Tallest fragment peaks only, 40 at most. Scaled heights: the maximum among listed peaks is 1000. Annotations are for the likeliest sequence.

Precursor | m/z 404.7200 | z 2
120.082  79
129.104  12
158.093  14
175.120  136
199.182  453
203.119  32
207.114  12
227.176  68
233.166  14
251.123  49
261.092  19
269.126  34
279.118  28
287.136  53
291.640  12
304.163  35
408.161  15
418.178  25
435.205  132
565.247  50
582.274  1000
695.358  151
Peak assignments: y1 +R at 175.120; y2 +E at 304.163; y3 +M at 435.205; y4 +F at 582.274; y4^2 at 291.640; y5 +I at 695.358; b2 +LI at 227.176; y1-17 at 158.093; y2-17 at 287.136; y3-17 at 418.178; y4-17 at 565.247; a2 at 199.182; internal FM-28 at 251.123; internal ME at 261.092; internal FM at 279.118; internal FME at 408.161; immonium F at 120.082
Assignment: LIFMER
Chance of being right: 0.90
Modified residues: none; Molecular formula: C37H61N9O9S; Observed mass: 807.425 Da; Stretches of unproven order: none

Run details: Origin (species): Homo sapiens. Digestion enzyme: trypsin. Fragmentation by HCD.